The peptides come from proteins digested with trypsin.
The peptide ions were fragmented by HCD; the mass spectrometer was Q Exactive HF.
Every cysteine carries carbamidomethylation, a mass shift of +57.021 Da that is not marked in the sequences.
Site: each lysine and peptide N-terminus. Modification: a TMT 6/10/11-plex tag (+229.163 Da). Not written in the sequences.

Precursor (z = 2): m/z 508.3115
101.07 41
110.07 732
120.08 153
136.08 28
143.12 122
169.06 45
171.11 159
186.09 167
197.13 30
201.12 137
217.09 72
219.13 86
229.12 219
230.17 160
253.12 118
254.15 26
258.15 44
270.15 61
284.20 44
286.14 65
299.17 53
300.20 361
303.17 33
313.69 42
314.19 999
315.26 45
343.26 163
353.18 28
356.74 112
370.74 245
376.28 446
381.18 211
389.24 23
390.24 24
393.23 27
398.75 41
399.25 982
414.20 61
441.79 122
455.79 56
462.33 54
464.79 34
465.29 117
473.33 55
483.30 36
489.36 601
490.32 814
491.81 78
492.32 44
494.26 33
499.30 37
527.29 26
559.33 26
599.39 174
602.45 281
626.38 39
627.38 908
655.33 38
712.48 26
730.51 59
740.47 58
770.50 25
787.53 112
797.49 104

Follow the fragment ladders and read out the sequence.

For precursor m/z 508.3115 and charge 2+: neutral mass 1014.608 Da.

b ladder (N-terminus first), start = proton (1.007):
b1 343.26: +342.25 = L/I with the terminal +229.16
b2 490.32: +147.06 = F
b3 627.38: +137.06 = H
b4 740.47: +113.09 = L/I
b5 797.49: +57.02 = G
MH+ less water exceeds the last b ion by 200.12, corresponding to a gap that fits L/I + S, or T + V (order open)

Reading, N- to C-terminus: LFHLG<200.12> (unresolved stretches are given as masses). Read L as L or I.

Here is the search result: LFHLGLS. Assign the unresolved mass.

The gap of 200.12 is LS, calculated 200.116.
The whole peptide comes to 1014.607 Da, against 1014.608 measured.

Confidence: 99%
What each peak is:
- 399.25: b5++
- 627.38: b3+
- 490.32: b2+
- 110.07: imm H
- 370.74: b4++
- 599.39: a3+
- 343.26: b1+
- 230.17: cleaved tag
- 171.11: internal LG
- 120.08: imm F
- 201.12: y2-H2O+
- 143.12: internal LG-CO
- 797.49: b5+
- 219.13: y2+
- 740.47: b4+
- 455.79: b6++
- 462.33: a2+
- 315.26: a1+
- 284.20: internal LGL
- 258.15: y3-H2O+
- 499.30: prec-H2O++
- 390.24: b5-H2O++
- 389.24: y4+